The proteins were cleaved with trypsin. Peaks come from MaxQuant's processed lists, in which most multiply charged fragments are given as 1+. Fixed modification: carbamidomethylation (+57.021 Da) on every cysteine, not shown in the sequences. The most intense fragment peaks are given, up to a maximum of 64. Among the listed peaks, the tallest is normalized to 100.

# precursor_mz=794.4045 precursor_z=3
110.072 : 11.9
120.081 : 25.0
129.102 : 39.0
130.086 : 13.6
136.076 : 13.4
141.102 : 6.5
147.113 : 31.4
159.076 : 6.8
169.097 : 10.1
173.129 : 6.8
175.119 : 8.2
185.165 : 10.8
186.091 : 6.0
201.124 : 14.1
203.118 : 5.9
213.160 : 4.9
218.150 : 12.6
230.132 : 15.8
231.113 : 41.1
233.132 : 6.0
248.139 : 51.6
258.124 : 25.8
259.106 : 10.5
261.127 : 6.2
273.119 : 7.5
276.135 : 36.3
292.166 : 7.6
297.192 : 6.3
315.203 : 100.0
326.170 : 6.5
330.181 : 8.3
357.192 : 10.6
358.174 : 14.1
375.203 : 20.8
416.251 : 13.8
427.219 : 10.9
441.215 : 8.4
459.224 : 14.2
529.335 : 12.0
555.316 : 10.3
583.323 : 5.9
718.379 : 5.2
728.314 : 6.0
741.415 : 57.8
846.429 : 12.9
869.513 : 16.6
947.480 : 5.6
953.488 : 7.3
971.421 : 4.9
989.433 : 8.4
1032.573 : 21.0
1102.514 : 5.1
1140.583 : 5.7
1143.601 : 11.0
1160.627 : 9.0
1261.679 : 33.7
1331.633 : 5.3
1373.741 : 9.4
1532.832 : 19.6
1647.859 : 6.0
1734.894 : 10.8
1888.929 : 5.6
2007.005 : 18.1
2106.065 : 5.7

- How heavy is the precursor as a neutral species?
  2380.192 Da = 3 × (m/z − 1.00728).

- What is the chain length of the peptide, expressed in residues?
  Residues: 22.

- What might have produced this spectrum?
  1. QFVTGNSDGTLTQYKPDLTPAK - 99%

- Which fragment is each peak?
  F immonium (120.08) | y1-18 (129.10) | y1-17 (130.09) | Y immonium (136.08) | PA-28 internal (141.10) | y1 (147.11) | TG internal (159.08) | PA internal (169.10) | y2-17 (201.12) | y2 (218.15) | a2 (248.14) | b2-18 (258.12) | b2-17 (259.11) | TGN internal (273.12) | b2 (276.14) | YK internal (292.17) | y3-18 (297.19) | y3 (315.20) | PDL internal (326.17) | b3-18 (357.19) | b3-17 (358.17) | b3 (375.20) | y4 (416.25) | PDLT internal (427.22) | b4-17 (459.22) | y5 (529.34) | y7 (741.42) | y8 (869.51) | y18^2+ (953.49) | b10-18 (989.43) | y9 (1032.57) | b11-18 (1102.51) | y10-17 (1143.60) | y10 (1160.63) | y11 (1261.68) | b13-18 (1331.63) | y14 (1532.83) | y15 (1647.86) | y16 (1734.89) | y18-17 (1888.93) | y19 (2007.01) | y20 (2106.07)

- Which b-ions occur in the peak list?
  b2 and b3.

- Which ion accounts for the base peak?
  The peak at m/z 315.203 is y3: the last 3 residues (PAK), charge 1+.

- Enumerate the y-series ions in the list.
  y1, y2, y3, y4, y5, y7, y8, y9, y10, y11, y14, y15, y16, y18, y19 and y20.